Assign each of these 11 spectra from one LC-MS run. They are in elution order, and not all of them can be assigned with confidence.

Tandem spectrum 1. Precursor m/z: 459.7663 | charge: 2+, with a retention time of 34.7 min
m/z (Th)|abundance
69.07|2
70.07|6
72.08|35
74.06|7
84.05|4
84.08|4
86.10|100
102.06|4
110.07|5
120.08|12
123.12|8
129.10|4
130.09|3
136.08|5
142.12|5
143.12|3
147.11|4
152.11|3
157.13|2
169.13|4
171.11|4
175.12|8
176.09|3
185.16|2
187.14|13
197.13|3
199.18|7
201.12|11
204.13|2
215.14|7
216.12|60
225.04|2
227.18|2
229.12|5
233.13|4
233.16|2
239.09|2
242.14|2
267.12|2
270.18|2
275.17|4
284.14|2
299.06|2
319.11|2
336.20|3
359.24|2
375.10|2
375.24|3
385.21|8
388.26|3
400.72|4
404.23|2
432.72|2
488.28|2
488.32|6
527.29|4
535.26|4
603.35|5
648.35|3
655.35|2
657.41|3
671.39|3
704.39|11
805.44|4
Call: LTTDLSLR [fairly high]
Mods: none
Calculated monoisotopic mass: 917.5182 Da
Matched intensity: 37%
Ion assignments:
74.06	imm T
86.10	imm L/I
175.12	y1
187.14	a2
197.13	b2-H2O
215.14	b2
375.24	y3
488.32	y4
603.35	y5
704.39	y6
805.44	y7

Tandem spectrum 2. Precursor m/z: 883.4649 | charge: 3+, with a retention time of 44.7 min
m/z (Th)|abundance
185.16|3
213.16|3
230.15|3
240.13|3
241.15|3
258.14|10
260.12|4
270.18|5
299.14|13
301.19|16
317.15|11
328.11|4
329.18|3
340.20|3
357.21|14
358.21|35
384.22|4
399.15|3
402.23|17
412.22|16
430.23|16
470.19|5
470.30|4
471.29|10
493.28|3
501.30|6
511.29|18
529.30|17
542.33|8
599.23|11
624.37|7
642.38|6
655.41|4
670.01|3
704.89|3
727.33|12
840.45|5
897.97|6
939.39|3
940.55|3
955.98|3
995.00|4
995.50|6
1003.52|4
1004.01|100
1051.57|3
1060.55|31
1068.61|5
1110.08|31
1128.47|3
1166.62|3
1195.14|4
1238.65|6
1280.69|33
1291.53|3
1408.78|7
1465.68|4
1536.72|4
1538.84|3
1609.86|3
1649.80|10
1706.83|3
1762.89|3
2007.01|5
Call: TASGIVIPDN(+0.98)AAEKPDQGEVLAIGPGK [fairly high]
Mods: deamidation on N10
Calculated monoisotopic mass: 2647.3705 Da
Matched intensity: 88%
Ion assignments:
185.16	internal IV-CO
213.16	internal IV
230.15	internal EK-CO
240.13	internal EK-H2O
258.14	internal EK
260.12	b3
270.18	internal GIV
299.14	b4-H2O
301.19	y3
317.15	b4
328.11	internal PDN(+0.98)
329.18	internal AEK
340.20	y4-H2O
357.21	internal SGIV
358.21	y4
399.15	internal PDN(+0.98)A
402.23	a5
412.22	b5-H2O
430.23	b5
470.19	internal PDN(+0.98)AA
471.29	y5
501.30	a6
511.29	b6-H2O
529.30	b6
542.33	y6
599.23	internal PDN(+0.98)AAE
624.37	b7-H2O
642.38	b7
655.41	y7
704.89	y14(2+)
840.45	y17(2+)
897.97	y18(2+)
940.55	y10
995.00	y20-H2O(2+)
995.50	y20-NH3(2+)
1004.01	y20(2+)
1051.57	y11-NH3
1060.55	y21(2+)
1068.61	y11
1110.08	y22(2+)
1166.62	y23(2+)
1195.14	y24(2+)
1238.65	y25(2+)
1280.69	y13
1408.78	y14
2007.01	y20

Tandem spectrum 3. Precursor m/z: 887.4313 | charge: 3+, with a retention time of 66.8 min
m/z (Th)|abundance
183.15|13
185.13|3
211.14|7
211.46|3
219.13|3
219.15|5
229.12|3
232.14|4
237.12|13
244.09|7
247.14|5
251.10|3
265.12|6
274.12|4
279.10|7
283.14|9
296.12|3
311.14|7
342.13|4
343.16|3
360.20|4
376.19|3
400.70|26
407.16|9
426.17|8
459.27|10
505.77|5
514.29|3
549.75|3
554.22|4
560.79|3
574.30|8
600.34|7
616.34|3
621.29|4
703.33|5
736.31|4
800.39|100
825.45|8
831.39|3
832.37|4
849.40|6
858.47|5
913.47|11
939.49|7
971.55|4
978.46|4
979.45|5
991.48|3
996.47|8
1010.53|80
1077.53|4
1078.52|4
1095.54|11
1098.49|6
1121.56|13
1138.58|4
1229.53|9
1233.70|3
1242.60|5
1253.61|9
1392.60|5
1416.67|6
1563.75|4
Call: TYENLDLFVFYDQPLPEDVQGR selected as M+2 [high]
Mods: none
Calculated monoisotopic mass: 2657.2649 Da
Matched intensity: 85%
Ion assignments:
183.15	internal PL-CO
211.14	internal PL
219.15	internal FV-CO
229.12	internal LD
232.14	y2
237.12	a2
244.09	internal EN
247.14	internal FV
251.10	internal YD-CO
265.12	b2
279.10	internal YD
283.14	internal FY-CO
311.14	internal FY
342.13	internal PED
343.16	internal NLD
360.20	y3
376.19	internal DLF
400.70	y7(2+)
407.16	internal YEN
426.17	internal FYD
459.27	y4
505.77	y9(2+)
554.22	internal FYDQ
560.79	y10-H2O(2+)
574.30	y5
621.29	b5
703.33	y6
736.31	b6
800.39	y7
831.39	b7-H2O
832.37	b7-NH3
849.40	b7
913.47	y8
978.46	b8-H2O
979.45	b8-NH3
996.47	b8
1010.53	y9
1077.53	b9-H2O
1078.52	b9-NH3
1095.54	b9
1121.56	y10-NH3
1138.58	y10
1242.60	b10
1253.61	y11
1416.67	y12
1563.75	y13

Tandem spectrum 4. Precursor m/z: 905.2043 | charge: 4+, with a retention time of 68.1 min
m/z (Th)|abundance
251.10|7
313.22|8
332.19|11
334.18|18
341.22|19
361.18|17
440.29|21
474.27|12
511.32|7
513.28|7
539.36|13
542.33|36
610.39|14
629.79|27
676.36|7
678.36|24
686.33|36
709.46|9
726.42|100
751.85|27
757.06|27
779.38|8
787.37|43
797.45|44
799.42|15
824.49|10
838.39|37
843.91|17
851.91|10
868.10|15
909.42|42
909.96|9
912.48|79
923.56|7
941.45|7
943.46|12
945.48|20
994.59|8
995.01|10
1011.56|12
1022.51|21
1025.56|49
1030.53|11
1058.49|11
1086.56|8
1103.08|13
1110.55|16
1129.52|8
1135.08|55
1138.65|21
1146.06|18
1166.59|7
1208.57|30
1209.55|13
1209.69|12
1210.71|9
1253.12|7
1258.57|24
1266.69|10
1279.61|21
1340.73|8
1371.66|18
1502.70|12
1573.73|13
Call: AGIVVVAVDVAAAGADATVQTDNTQAGELAC(+57.02)GFIADR selected as M+1 [fairly high]
Mods: carbamidomethylation on C31
Calculated monoisotopic mass: 3615.7839 Da
Matched intensity: 25%
Ion assignments:
313.22	a4
341.22	b4
361.18	y3
440.29	b5
474.27	y4
539.36	b6
610.39	b7
678.36	y6
709.46	b8
824.49	b9
838.39	y7
909.42	y8
923.56	b10
994.59	b11
1022.51	y9
1208.57	y11
1279.61	y12

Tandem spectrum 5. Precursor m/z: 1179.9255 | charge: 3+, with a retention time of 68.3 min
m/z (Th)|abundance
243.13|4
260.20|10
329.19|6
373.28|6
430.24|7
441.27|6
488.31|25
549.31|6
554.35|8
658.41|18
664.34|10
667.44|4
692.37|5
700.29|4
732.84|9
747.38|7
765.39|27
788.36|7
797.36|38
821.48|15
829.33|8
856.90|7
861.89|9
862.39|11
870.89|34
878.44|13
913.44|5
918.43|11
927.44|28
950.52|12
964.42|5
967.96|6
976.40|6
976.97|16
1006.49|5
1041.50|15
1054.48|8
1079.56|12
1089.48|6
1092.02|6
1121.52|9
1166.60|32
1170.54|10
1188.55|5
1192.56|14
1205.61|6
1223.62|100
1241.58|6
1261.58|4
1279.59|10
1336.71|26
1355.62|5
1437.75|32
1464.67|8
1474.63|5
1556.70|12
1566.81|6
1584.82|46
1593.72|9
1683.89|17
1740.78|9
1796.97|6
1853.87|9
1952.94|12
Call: AGIGHIDTPGSDASGQEFLVFTLGSEEYGIDILK selected as M+1 [high]
Mods: none
Calculated monoisotopic mass: 3535.7359 Da
Matched intensity: 83%
Ion assignments:
260.20	y2
373.28	y3
488.31	y4
549.31	b6
658.41	y6
664.34	b7
732.84	b16(2+)
747.38	b8-H2O
765.39	b8
788.36	b17-H2O(2+)
797.36	b17(2+)
821.48	y7
861.89	b18-H2O(2+)
862.39	b18-NH3(2+)
870.89	b18(2+)
918.43	b19-H2O(2+)
927.44	b19(2+)
950.52	y8
967.96	b20-H2O(2+)
976.97	b20(2+)
1006.49	b11
1041.50	b21-H2O(2+)
1079.56	y9
1092.02	b22-H2O(2+)
1121.52	b12
1166.60	y10
1192.56	b13
1205.61	y11-H2O
1223.62	y11
1261.58	b14-H2O
1279.59	b14
1336.71	y12
1437.75	y13
1464.67	b16
1566.81	y14-H2O
1584.82	y14
1593.72	b17
1683.89	y15
1740.78	b18
1796.97	y16
1853.87	b19
1952.94	b20

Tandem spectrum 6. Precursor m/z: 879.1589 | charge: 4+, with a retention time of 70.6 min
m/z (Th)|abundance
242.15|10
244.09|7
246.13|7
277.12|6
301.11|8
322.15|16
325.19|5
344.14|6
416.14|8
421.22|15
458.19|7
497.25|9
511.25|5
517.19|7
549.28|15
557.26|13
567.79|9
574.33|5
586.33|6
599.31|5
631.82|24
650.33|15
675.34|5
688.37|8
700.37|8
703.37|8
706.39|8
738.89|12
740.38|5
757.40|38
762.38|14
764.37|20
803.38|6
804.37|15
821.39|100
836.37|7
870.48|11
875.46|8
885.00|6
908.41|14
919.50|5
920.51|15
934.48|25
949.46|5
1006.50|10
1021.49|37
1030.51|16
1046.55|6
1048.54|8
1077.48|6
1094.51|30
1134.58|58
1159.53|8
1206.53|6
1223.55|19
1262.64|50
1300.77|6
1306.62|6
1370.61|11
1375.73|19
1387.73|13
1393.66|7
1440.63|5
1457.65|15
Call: DVENVVDHIIQLTDGGADYSFEC(+57.02)IGNTQVM(+15.99)R selected as M+2 [high]
Mods: carbamidomethylation on C23 and oxidation on M30
Calculated monoisotopic mass: 3510.6031 Da
Matched intensity: 79%
Ion assignments:
242.15	internal IQ
244.09	internal EN
277.12	internal FE
301.11	internal DGGA
322.15	y2
344.14	b3
421.22	y3
458.19	b4
511.25	b9(2+)
549.28	y4
557.26	b5
567.79	b10(2+)
586.33	y5-CH4SO
631.82	b11(2+)
650.33	y5
688.37	b12(2+)
700.37	y6-CH4SO
738.89	b13(2+)
757.40	y7-CH4SO
764.37	y6
803.38	y7-H2O
804.37	y7-NH3
821.39	y7
870.48	y8-CH4SO
908.41	b8
934.48	y8
1021.49	b9
1030.51	y9-CH4SO
1077.48	y9-NH3
1094.51	y9
1134.58	b10
1206.53	y10-NH3
1223.55	y10
1262.64	b11
1306.62	y11-CH4SO
1370.61	y11
1375.73	b12
1393.66	y12-CH4SO
1440.63	y12-NH3
1457.65	y12

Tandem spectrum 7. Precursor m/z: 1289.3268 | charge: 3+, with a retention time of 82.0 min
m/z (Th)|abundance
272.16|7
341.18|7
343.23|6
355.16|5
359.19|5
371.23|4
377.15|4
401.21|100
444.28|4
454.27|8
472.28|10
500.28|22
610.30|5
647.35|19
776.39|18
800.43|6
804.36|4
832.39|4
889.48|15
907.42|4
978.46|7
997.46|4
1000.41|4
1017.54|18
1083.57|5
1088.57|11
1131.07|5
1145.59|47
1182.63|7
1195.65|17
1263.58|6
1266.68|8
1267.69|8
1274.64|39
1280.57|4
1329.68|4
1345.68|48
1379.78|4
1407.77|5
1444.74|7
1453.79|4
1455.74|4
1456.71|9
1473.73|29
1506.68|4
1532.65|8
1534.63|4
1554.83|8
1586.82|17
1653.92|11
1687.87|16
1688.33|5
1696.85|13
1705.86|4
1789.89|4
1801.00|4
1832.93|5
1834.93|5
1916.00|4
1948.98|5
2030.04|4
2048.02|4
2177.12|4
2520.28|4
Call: SIGLTPEQILAHFFVFDNFTLQAEGAQLEFVPER selected as M+2 [high]
Mods: none
Calculated monoisotopic mass: 3862.9570 Da
Matched intensity: 74%
Ion assignments:
272.16	internal GLT
343.23	a4
355.16	internal PEQ
371.23	b4
377.15	internal FDN
401.21	y3
444.28	a5
454.27	b5-H2O
472.28	b5
500.28	y4
647.35	y5
776.39	y6
889.48	y7
1017.54	y8
1088.57	y9
1131.07	b20-NH3(2+)
1145.59	y10
1274.64	y11
1345.68	y12
1407.77	b13
1456.71	y13-NH3
1473.73	y13
1554.83	b14
1586.82	y14
1687.87	y15
1688.33	y29-NH3(2+)
1696.85	y29(2+)
1834.93	y16
1916.00	b17
1948.98	y17
2030.04	b18
2177.12	b19

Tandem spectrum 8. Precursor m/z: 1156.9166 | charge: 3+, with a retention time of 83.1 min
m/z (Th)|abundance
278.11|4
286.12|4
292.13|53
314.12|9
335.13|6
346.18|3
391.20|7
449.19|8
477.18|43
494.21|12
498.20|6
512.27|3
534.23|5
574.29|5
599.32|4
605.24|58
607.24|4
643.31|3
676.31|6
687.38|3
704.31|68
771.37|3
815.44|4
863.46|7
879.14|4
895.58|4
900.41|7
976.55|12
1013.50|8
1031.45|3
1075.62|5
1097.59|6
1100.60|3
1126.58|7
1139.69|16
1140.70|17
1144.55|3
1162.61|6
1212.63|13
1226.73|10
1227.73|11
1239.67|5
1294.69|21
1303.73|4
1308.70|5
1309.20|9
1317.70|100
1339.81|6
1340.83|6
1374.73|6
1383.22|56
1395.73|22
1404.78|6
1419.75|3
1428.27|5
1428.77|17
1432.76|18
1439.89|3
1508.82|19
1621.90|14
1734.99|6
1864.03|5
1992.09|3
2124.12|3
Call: C(+39.99)GIYQVMPITEAMQEIILTHGTALQIAEQAR [medium]
Ion assignments:
286.12	a3
292.13	internal YQ
314.12	b3
391.20	internal YQV
449.19	a4
477.18	b4
512.27	internal PITEA
574.29	y5
605.24	b5
643.31	internal PITEAM
676.31	a6
687.38	y6
704.31	b6
815.44	y7
1097.59	y20(2+)
1100.60	y10
1212.63	y22(2+)
1294.69	y12
1308.70	y24-H2O(2+)
1309.20	y24-NH3(2+)
1317.70	y24(2+)
1383.22	y25(2+)
1395.73	y13
1432.76	y26(2+)
1508.82	y14
1621.90	y15
1734.99	y16
1864.03	y17
1992.09	y18

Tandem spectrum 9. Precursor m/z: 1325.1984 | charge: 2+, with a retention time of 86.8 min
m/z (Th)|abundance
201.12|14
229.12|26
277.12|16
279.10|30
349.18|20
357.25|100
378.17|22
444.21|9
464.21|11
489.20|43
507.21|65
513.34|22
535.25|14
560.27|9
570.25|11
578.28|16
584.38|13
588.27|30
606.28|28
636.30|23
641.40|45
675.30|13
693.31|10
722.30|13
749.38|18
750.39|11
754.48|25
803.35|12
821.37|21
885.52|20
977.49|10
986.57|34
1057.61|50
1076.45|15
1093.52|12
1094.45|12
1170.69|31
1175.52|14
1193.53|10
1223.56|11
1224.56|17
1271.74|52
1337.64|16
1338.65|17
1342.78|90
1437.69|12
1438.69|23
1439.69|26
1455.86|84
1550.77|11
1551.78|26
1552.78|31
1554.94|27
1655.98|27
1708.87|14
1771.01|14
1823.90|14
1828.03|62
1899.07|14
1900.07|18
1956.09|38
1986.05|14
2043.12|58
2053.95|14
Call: EVYDVSGAGDTVIATLATMLGAGVPLK selected as M+1 [high]
Mods: none
Calculated monoisotopic mass: 2647.3779 Da
Matched intensity: 74%
Ion assignments:
201.12	a2
229.12	b2
279.10	internal YD
357.25	y3
378.17	internal VYD
489.20	b4-H2O
507.21	b4
513.34	y5
578.28	a5
584.38	y6
588.27	b5-H2O
606.28	b5
641.40	y7
675.30	b6-H2O
693.31	b6
754.48	y8
803.35	b8-H2O
821.37	b8
885.52	y9
986.57	y10
1057.61	y11
1076.45	b11-H2O
1094.45	b11
1170.69	y12
1175.52	b12-H2O
1193.53	b12
1271.74	y13
1342.78	y14
1455.86	y15
1554.94	y16
1655.98	y17
1771.01	y18
1828.03	y19
1899.07	y20
1900.07	y20+i
1956.09	y21
2043.12	y22

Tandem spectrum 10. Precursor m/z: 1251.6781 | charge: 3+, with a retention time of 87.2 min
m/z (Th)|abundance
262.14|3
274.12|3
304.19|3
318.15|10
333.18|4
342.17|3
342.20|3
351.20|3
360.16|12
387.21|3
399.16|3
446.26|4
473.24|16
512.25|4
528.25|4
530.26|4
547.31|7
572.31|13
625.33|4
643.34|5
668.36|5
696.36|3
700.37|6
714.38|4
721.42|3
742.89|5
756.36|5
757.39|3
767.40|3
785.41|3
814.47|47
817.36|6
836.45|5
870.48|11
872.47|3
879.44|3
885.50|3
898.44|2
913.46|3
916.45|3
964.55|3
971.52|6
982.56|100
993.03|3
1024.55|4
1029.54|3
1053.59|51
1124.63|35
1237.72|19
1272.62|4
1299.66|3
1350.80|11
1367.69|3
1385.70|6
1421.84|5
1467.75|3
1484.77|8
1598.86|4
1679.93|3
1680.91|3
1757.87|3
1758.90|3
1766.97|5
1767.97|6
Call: MVELVQGLTADDLVLC(+57.02)LISGGGSALLAAPAPGLTLADK selected as M+3 [high]
Mods: carbamidomethylation on C16
Calculated monoisotopic mass: 3748.9995 Da
Matched intensity: 78%
Ion assignments:
262.14	y2
274.12	internal LC(+57.02)
333.18	y3
342.20	internal VEL
360.16	b3
387.21	internal LC(+57.02)L
446.26	y4
473.24	b4
547.31	y5
572.31	b5
700.37	b6
757.39	b7
814.47	y8
870.48	b8
885.50	y9
964.55	y10-H2O
971.52	b9
982.56	y10
1024.55	b10-H2O
1053.59	y11
1124.63	y12
1237.72	y13
1272.62	b12
1350.80	y14
1367.69	b13-H2O
1385.70	b13
1421.84	y15
1467.75	b14-NH3
1484.77	b14
1679.93	y19
1757.87	b16
1766.97	y20
1767.97	y20+i

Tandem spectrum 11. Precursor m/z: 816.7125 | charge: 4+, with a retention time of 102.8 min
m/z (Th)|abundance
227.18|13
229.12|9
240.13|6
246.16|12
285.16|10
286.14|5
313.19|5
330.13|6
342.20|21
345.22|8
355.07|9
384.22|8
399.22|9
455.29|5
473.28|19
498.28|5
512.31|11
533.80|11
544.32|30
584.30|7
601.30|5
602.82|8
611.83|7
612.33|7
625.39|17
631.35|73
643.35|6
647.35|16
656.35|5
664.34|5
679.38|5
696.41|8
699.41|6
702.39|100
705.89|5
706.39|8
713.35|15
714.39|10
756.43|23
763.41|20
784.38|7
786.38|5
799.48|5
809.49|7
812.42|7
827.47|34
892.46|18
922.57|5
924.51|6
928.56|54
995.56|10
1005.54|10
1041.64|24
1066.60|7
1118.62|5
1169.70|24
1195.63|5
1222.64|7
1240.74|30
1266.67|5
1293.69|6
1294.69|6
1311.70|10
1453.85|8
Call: LLDLGLMAPAASSAVEVGLNVAQLLLASAQVAR selected as M+2 [high]
Mods: none
Calculated monoisotopic mass: 3260.8166 Da
Matched intensity: 71%
Ion assignments:
227.18	b2
229.12	internal LD
240.13	internal APA
246.16	y2
285.16	internal GLN
286.14	internal DLG
313.19	internal AQL
342.20	b3
345.22	y3
384.22	internal VGLN
399.22	internal LDLG
473.28	y4
512.31	b5
544.32	y5
625.39	b6
631.35	y6
702.39	y7
756.43	b7
799.48	a8
827.47	b8
924.51	b9
928.56	y9
995.56	b10
1041.64	y10
1066.60	b11
1169.70	y11
1222.64	b13-H2O
1240.74	y12
1293.69	b14-H2O
1294.69	b14-H2O+i
1311.70	b14
1453.85	y14

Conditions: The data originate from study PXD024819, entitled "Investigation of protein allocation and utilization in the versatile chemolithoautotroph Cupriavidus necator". The sample was taken from Cupriavidus necator H16. Proteolysis: trypsin. Instrument and fragmentation method: Q Exactive HF, HCD.